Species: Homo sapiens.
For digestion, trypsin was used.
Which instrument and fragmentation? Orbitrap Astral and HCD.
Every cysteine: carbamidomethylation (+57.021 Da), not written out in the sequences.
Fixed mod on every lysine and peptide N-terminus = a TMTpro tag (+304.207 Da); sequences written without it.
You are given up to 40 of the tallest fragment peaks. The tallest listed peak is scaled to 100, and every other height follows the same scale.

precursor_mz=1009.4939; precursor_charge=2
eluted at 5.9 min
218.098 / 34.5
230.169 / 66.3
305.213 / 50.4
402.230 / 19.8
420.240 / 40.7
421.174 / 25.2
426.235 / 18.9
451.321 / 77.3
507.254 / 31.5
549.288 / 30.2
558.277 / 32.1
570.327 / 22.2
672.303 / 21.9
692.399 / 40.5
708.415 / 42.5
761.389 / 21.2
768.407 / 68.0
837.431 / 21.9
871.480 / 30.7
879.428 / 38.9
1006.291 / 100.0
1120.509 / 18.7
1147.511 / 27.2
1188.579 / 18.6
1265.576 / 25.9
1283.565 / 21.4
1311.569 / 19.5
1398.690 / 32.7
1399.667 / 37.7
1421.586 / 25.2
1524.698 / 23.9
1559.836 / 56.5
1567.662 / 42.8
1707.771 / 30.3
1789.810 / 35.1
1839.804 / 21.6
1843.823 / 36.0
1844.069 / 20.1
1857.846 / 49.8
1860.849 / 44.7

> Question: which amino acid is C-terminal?
K = lysine.

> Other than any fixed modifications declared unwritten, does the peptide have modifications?
No, nothing to report.

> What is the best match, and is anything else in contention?
DEAFGCYYQEK (confidence 99%)

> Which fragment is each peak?
451.321 [y1], 305.213 [whole tag], 1567.662 [b10], 708.415 [y3], 420.240 [b1], 1398.690 [y8], 871.480 [y4], 549.288 [b2], 1147.511 [b7], 421.174 [internal YQE], 1421.586 [b9-NH3]